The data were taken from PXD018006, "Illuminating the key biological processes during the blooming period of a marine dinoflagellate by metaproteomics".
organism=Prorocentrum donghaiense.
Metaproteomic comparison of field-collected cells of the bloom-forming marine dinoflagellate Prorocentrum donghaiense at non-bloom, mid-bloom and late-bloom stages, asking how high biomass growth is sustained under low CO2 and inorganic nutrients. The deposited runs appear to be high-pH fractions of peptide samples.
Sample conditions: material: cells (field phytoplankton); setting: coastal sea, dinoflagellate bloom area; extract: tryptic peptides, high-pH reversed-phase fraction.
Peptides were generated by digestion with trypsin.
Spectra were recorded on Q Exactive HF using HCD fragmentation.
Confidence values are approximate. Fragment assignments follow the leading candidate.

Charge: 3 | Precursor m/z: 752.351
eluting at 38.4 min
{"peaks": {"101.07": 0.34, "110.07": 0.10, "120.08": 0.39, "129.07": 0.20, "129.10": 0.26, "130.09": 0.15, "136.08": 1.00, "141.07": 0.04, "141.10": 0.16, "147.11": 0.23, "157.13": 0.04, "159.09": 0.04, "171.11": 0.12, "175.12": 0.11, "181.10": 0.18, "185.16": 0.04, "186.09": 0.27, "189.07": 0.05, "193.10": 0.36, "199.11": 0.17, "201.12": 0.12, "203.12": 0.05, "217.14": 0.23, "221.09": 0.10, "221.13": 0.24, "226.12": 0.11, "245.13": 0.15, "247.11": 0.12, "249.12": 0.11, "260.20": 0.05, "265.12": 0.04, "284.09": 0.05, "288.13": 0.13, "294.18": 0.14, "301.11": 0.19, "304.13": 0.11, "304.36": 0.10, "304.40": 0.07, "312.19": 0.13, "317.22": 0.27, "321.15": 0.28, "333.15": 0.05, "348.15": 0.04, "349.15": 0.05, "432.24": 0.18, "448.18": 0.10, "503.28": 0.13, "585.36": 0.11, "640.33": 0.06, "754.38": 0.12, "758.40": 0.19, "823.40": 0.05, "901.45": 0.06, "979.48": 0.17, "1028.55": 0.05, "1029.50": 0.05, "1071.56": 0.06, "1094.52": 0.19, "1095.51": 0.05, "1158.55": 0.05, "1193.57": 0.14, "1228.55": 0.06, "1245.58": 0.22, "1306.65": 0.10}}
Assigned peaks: 147.11 y1 +K, 260.20 y2 +L, 317.22 y3 +G, 432.24 y4 +N(deam), 503.28 y5 +A, 754.38 y7 +NH, 901.45 y8 +F, 1029.50 y9 +Q, 1158.55 y10 +E, 1245.58 y11 +S, 129.07 b2 +GA, 186.09 b3 +G, 349.15 b4 +Y, 129.10 y1-H2O, 130.09 y1-NH3, 1228.55 y11-NH3, 101.07 a2, 321.15 a4, 171.11 internal-GL, 193.10 internal-GY-CO, 201.12 internal-IS, 221.09 internal-GY, 221.13 internal-TF-CO, 247.11 internal-YT-H2O, 249.12 internal-TF, 265.12 internal-YT, 301.11 internal-GQD, 333.15 internal-FGQ, 448.18 internal-FGQD, 110.07 H immonium, 120.08 F immonium, 136.08 Y immonium
Proposed peptide: GAGYTFGQDISEQFNHAN(deam)GLK
Est. probability: 0.99
Mods: deamidation on N18
Formula: C99H143N27O34
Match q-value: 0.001
Neutral mass: 2254.031 Da
Residues whose order the peaks leave open: G1-A2, T5-I10, N15-H16